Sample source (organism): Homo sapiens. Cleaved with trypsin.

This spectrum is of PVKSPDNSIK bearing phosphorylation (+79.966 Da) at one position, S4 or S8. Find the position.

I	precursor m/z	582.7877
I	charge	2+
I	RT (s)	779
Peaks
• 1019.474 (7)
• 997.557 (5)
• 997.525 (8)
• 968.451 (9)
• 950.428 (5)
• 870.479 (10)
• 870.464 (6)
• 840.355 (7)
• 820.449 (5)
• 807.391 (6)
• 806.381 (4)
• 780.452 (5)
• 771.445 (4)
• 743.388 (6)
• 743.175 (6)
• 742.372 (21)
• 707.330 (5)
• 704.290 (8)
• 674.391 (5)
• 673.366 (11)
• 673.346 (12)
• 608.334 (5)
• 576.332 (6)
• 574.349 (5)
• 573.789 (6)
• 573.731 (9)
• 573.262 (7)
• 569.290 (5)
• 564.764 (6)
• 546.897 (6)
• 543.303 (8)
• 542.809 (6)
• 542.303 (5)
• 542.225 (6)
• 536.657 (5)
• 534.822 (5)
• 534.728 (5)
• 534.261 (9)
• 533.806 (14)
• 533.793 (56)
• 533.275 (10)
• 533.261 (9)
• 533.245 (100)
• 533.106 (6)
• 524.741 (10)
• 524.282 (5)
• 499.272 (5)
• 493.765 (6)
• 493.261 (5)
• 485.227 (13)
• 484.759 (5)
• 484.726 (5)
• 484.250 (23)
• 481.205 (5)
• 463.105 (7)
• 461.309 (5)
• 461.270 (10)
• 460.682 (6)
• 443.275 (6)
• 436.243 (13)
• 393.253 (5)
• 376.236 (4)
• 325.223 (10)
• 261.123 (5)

So it is S4: PVKS(+79.97)PDNSIK. y4 at 461.270, y6 at 673.346 and b6 at 704.290 can be matched with the modification on S4, but not with it on S8.

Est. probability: 99%
Fragment assignments: 325.223 = b3 | 461.270 = y4 | 484.726 = y8 2+ | 533.793 = precursor-H3PO4 2+ | 534.261 = y9 2+ | 573.789 = precursor-H2O 2+ | 673.346 = y6 | 704.290 = b6 | 742.372 = y7-H3PO4 | 807.391 = b8-H3PO4 | 840.355 = y7 | 870.464 = y8-H3PO4 | 950.428 = y8-H2O | 968.451 = y8